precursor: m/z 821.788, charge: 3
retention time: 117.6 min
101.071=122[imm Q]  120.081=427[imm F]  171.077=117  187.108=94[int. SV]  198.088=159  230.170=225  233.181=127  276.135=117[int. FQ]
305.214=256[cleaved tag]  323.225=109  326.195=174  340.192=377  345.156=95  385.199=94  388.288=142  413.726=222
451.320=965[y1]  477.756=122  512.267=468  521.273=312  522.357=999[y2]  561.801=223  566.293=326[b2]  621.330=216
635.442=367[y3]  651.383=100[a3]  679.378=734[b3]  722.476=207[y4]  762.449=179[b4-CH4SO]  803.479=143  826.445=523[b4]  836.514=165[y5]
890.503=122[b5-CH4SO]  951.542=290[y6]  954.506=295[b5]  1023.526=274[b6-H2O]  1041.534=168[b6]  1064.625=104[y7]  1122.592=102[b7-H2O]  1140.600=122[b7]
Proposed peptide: [+304.2071]-M[+15.9949]NLFQSVTSALDNSLAK[+304.2071]
Certainty: 99%
Mods: a TMTpro tag on the N-terminus, oxidation on M1 and a TMTpro tag on K17; Molecular formula: C95[13C]14H181N23[15N]4O34S; Calculated mass: 2462.3336 Da; Bond coverage: 13 of 16; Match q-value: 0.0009; Source protein: 2-oxoisovalerate dehydrogenase subunit beta, mitochondrial (BCKDHB, P21953); Residues: 71-87; Protein's organism: Homo sapiens; Residues the ladder does not order: M1-N2, T8-A10

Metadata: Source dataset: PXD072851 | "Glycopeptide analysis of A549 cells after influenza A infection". The sample: organism: Homo sapiens; influenza A virus; strain: A549; material: cells; fraction: F14. Digest: trypsin. Fragmentation: HCD.